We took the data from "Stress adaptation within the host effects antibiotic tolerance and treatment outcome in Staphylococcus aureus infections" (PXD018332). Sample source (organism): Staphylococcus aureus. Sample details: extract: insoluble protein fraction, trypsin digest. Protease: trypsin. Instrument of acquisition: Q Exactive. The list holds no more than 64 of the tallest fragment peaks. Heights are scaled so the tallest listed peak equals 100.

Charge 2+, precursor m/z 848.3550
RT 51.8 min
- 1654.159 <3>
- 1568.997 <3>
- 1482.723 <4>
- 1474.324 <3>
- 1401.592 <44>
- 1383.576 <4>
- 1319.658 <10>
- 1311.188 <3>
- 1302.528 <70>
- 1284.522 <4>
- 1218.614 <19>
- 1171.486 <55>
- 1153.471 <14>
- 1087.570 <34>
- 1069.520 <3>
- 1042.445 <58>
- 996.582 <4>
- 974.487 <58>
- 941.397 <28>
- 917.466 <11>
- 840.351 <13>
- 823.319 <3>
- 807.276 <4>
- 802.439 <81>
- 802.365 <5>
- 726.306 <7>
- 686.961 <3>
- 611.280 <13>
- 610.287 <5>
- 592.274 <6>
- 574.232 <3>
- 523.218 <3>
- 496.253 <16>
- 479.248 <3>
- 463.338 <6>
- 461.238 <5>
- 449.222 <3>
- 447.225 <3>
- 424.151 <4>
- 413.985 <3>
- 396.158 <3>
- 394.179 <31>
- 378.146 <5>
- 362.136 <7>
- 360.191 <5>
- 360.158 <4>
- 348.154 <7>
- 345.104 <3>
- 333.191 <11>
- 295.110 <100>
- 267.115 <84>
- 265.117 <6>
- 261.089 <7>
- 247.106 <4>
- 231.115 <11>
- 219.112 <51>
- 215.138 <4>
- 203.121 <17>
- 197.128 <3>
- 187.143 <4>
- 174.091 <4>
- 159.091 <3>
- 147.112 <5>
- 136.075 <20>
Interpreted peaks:
136.075 → Y immonium
147.112 → y1
159.091 → W immonium
203.121 → MV-CO internal
231.115 → MV internal
261.089 → ME internal
267.115 → a2
295.110 → b2
333.191 → y2
345.104 → NDD internal
360.158 → VME internal
362.136 → MET internal
394.179 → b3
496.253 → y3
611.280 → y4
726.306 → y5
823.319 → y6-NH3
840.351 → y6
941.397 → y7
1042.445 → y8
1153.471 → y9-H2O
1171.486 → y9
1284.522 → y10-H2O
1302.528 → y10
1383.576 → y11-H2O
1401.592 → y11
Best hit: YMVMETTNDDYWK
Certainty: high
Also possible: none found
Error: -0.1 ppm; Matched intensity: 62%; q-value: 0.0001; Protein's organism: Staphylococcus aureus; Order not shown by the fragments: Y1-M2
Looks chimeric with: ITYTMIGDPSQTITR/2 at m/z 848.93, with b2 215.138, b4 479.248, b5 610.287, y7 802.439, y8 917.466, y9 974.487, y10 1087.570, y11 1218.614, y12 1319.658, y13 1482.723